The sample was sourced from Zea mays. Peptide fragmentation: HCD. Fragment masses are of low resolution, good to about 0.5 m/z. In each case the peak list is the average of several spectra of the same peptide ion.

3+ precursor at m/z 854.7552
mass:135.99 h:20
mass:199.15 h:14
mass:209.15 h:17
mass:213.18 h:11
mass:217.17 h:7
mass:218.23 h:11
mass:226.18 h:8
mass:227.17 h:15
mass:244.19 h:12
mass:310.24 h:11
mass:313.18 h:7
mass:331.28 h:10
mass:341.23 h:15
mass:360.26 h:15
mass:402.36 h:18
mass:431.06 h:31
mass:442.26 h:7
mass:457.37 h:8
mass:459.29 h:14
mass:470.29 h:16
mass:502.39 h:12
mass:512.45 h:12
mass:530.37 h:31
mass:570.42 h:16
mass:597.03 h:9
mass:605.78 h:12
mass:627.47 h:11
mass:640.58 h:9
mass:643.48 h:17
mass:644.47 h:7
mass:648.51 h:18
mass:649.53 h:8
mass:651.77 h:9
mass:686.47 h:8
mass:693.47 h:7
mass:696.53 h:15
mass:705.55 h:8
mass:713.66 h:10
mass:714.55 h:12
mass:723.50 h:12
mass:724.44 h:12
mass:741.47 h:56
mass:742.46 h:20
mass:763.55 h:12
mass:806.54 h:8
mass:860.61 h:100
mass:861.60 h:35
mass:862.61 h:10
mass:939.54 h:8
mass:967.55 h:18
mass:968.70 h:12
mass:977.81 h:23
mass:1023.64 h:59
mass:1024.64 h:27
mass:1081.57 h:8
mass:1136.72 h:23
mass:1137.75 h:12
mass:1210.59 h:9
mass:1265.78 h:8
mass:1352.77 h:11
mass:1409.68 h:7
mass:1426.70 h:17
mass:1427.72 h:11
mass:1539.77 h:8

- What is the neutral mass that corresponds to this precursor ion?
  The calculation (m/z − 1.00728) × 3 returns 2561.244 Da.

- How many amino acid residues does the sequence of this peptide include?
  Length: 23 residues.

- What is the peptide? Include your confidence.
  AHTFLGNPENESEIYPDFVAIAK
Confidence: firm, 99%

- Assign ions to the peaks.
  y8	860.61
y9	1023.64
b7 or y13^2	741.47
y8 isotope	861.60
y8^2	431.06
y9 isotope	1024.64
y10	1136.72
b9	967.55
y4	402.36
y6	648.51
b2	209.15
b13	1426.70
b5	570.42
b7-H2O	723.50
b11^2	605.78
y9^2	512.45
y7	763.55
y10 isotope	1137.75
b3	310.24
y2	218.23
y12	1352.77
b13 isotope	1427.72
b6	627.47
y3	331.28
b11-H2O^2	597.03
b11	1210.59
b12-H2O^2	640.58
b4	457.37
b14	1539.77
a9	939.54
y11	1265.78
b10	1081.57
y3-H2O	313.18
b13-NH3	1409.68